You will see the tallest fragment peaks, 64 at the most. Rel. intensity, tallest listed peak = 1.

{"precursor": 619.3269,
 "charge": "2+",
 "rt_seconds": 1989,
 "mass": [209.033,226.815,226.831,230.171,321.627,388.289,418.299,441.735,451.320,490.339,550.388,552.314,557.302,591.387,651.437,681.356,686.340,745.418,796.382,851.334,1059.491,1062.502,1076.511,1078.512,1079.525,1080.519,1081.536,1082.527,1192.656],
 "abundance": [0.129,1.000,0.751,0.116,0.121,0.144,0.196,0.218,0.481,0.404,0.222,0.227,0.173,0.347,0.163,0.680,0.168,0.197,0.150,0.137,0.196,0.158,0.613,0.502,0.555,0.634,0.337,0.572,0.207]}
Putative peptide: [+304.2071]-HDEITYR (prob. 95%)
PTMs: a TMTpro tag on the N-terminus | Calculated mass: 1236.6423 Da | Explained intensity: 16% | Bond coverage: 3 of 6 | Protein match: AMP-ligase (Bd3151, Q6MIK4) | Organism: Bdellovibrio bacteriovorus | Order not shown by the fragments: I4-R7
Peak identities: [(441.735, "b5-H2O^2+"), (552.314, "y4"), (557.302, "b2"), (681.356, "y5"), (686.340, "b3"), (796.382, "y6")]

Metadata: Species sampled: Bdellovibrio bacteriovorus HD100. enzyme=trypsin. Instrument = Orbitrap Fusion Lumos.